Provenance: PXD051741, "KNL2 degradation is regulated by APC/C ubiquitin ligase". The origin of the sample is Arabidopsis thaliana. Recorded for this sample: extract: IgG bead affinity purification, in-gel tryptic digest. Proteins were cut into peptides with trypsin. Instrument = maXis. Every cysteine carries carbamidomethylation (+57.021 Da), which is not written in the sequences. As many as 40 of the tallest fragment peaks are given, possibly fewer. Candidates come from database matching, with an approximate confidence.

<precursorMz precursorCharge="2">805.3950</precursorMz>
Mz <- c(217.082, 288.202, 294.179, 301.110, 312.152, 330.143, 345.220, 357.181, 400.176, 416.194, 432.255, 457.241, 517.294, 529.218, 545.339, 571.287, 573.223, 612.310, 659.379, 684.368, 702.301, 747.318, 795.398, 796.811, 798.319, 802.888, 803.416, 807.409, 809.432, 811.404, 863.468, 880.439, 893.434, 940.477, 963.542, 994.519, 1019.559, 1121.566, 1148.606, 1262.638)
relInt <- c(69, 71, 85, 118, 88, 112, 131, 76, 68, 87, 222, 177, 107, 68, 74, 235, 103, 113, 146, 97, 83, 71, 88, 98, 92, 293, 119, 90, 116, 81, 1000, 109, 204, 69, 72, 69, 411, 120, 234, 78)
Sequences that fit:
1. EAFNEGVGFNISGLR, probability 90%
Molecular formula: C71H108N20O23 | Theoretical neutral mass: 1608.7896 Da | Share of listed intensity explained: 48% | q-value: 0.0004 | Observed mass: 1608.775 Da | Residues the ladder does not order: E1-F3, G6-V7, G8-F9, L14-R15
Peak annotations: 288.202 = y2, 301.110 = int(NEG), 330.143 = b3-H2O, 345.220 = y3, 432.255 = y4, 545.339 = y5, 573.223 = b5-H2O, 659.379 = y6, 747.318 = b7, 863.468 = y8, 1019.559 = y10, 1148.606 = y11, 1262.638 = y12